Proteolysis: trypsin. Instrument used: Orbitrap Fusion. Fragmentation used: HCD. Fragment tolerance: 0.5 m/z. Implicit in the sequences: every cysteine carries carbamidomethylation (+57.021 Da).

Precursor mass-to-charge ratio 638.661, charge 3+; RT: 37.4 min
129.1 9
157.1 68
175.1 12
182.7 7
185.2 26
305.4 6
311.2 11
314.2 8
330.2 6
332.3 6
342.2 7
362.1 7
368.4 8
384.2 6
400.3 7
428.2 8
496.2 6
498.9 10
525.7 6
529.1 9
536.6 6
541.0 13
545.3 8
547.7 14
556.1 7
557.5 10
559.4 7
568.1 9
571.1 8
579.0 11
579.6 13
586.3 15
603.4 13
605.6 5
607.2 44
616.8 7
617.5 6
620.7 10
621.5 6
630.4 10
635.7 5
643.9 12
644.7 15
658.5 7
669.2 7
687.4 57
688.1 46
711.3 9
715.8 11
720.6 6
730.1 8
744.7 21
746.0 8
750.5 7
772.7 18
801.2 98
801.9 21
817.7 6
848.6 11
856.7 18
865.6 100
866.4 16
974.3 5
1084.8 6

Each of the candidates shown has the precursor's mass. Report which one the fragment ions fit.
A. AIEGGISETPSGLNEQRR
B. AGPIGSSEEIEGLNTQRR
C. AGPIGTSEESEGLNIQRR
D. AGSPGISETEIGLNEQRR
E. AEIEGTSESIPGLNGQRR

AIEGGISETPSGLNEQRR, choice A. Matched b and y ions: 12 for A, 2 for B, 5 for C, 5 for D and 7 for E.

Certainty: 0.99
Fragment ions: a2 at 157.1; y1 at 175.1; b2 at 185.2; b5 at 428.2; y9(2+) at 529.1; y10(2+) at 579.6; b13(2+) at 607.2; y11(2+) at 643.9; y12(2+) at 687.4; y14(2+) at 772.7; y15(2+) at 801.2; y16(2+) at 865.6